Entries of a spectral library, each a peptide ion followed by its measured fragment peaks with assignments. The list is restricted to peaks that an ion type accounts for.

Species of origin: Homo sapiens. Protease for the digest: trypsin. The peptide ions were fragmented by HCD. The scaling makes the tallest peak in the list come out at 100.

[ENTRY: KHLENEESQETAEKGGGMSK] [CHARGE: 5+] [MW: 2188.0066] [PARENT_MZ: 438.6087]
Peak m/z,int,annotation
110.07,6,imm. H
129.10,57,y1-H2O
130.09,10,y1-NH3
145.10,10,int TA-CO
147.11,10,y1
173.09,15,int TA
216.10,7,int SQ
216.13,7,y2-H2O
234.14,15,y2
249.13,12,b2-NH3
266.16,9,b2
332.68,11,y7(2+)
376.19,13,b6(2+)
388.19,29,y8-H2O(2+)
397.19,11,y8(2+)
431.70,9,b7-H2O(2+)
432.20,10,b7-NH3(2+)
432.72,65,y9(2+)
440.71,45,b7(2+)
474.23,10,y10-H2O(2+)
475.22,36,b8-H2O(2+)
479.23,10,y5
483.24,100,y10(2+)
484.23,41,b8(2+)
536.25,71,y6
538.75,26,y11-H2O(2+)
539.25,33,b9-H2O(2+)
547.76,14,y11(2+)
548.26,17,b9(2+)
603.28,13,y12-NH3(2+)
605.30,12,b5-NH3
664.34,39,y7
734.34,10,b6-NH3
793.39,16,y8
Conf.: confident, 99%

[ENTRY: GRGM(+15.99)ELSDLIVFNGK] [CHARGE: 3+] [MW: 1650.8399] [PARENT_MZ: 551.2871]
Peak m/z,int,annotation
120.08,7,imm. F
129.10,8,y1-H2O
130.09,3,y1-NH3
147.11,4,y1
183.11,2,int LS-H2O
185.16,8,int IV-CO
186.12,4,y2-H2O
197.10,3,b2-NH3
199.18,9,int LI-CO
201.12,12,int LS
203.07,6,int SD
204.13,18,y2
213.16,6,int IV
214.13,2,b2
219.15,6,int VF-CO
227.18,3,int LI
229.12,3,int DL
247.14,5,int VF
262.12,5,int FN
274.12,4,b5(2+)
301.15,18,y3-NH3
316.15,7,int LSD
318.18,30,y3
319.14,2,int FNG
330.66,8,b6(2+)
354.19,2,b4-CH4SO
361.19,3,int VFN
374.18,3,b7(2+)
418.19,7,b4
422.68,3,b8-H2O(2+)
431.69,6,b8(2+)
447.23,7,y4-H2O
448.22,17,y4-NH3
465.25,59,y4
479.23,3,b9-H2O(2+)
483.23,11,b5-CH4SO
488.23,5,b9(2+)
519.23,5,a5
547.22,31,b5
564.31,100,y5
596.31,5,b6-CH4SO
677.40,44,y6
747.34,6,b7
790.48,6,y7
798.37,24,b8-CH4SO
844.36,4,b8-H2O
862.37,45,b8
905.51,3,y8
911.46,6,b9-CH4SO
957.45,2,b9-H2O
975.45,24,b9
992.54,3,y9
1088.54,3,b10
Conf.: confident, 99%